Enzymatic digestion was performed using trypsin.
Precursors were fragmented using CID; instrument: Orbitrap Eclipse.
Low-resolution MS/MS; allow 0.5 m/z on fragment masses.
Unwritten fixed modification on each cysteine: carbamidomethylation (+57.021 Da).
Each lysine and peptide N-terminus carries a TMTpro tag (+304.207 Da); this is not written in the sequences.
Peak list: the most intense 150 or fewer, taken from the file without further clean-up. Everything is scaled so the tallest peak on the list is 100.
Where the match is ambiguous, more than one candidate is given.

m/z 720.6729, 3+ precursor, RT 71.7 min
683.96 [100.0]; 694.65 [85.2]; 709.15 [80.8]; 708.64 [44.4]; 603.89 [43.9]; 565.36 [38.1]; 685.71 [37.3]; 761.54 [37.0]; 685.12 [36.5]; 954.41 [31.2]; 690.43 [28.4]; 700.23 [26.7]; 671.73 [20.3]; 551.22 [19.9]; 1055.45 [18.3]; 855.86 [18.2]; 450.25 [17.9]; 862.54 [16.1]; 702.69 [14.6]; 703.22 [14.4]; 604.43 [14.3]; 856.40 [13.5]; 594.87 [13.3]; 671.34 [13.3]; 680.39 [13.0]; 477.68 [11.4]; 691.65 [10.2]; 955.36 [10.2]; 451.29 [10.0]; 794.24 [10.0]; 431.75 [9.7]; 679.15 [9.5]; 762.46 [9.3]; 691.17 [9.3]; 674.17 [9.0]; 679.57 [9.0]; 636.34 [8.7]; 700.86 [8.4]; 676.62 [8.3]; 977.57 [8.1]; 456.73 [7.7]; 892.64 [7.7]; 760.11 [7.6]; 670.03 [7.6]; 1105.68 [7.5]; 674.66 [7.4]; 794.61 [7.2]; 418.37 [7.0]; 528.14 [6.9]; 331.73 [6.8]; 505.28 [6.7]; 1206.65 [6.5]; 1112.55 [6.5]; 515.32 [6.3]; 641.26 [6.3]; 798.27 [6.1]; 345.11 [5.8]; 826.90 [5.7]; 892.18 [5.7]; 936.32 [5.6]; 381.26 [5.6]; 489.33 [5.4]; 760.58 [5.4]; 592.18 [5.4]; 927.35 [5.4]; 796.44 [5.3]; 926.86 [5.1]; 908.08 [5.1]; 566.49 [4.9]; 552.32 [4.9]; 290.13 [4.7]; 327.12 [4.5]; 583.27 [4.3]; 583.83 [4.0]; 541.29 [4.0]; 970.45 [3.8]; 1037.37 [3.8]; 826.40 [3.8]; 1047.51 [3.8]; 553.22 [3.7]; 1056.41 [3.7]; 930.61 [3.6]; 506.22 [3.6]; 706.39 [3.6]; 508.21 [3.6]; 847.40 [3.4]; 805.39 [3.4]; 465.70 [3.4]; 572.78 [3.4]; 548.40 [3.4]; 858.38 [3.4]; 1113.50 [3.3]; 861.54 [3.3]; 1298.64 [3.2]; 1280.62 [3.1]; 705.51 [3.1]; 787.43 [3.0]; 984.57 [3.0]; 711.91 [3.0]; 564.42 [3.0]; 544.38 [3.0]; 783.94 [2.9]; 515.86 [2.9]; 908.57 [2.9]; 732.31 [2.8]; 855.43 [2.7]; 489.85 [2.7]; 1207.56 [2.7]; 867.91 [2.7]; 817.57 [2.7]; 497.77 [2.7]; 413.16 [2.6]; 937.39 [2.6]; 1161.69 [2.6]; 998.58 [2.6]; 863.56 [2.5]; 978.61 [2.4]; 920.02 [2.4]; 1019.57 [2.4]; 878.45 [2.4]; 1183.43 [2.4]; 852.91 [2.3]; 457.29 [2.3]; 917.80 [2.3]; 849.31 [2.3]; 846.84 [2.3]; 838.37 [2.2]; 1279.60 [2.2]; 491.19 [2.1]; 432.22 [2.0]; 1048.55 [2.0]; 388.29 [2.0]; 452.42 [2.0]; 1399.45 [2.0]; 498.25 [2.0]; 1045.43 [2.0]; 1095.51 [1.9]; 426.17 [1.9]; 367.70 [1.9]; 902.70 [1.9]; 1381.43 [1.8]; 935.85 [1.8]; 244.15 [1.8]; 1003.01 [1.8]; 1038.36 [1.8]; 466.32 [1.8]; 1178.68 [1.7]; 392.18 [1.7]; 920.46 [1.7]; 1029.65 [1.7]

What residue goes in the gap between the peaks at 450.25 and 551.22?
gap=100.97; residue=threonine (T); residue mass=101.05

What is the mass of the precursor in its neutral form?
2158.997 Da, found by subtracting 1.00728 from the m/z and multiplying the difference by 3.

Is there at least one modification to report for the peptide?
No, nothing to report.

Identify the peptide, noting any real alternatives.
#1 LFPVTDQTCDQTCDR, secure, 99%

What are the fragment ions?
y2+ (290.13), y3+ (450.25), y4+ (551.22), y6+ (794.24), y7+ (954.41), y7++ (477.68), y8+ (1055.45), y9+ (1183.43), y11++ (700.23), b1+ (418.37), b2+ (565.36), b4+ (761.54), b5+ (862.54), b6+ (977.57), b7+ (1105.68), b8+ (1206.65), b8++ (603.89), b9++ (683.96), b12++ (855.86), y3-H2O+ (432.22), b8-H2O++ (594.87), y4+ M+1 (552.32), b2+ M+1 (566.49), b4+ M+1 (762.46), b5+ M+1 (863.56), y7+ M+1 (955.36), b6+ M+1 (978.61), y8+ M+1 (1056.41), b8+ M+1 (1207.56)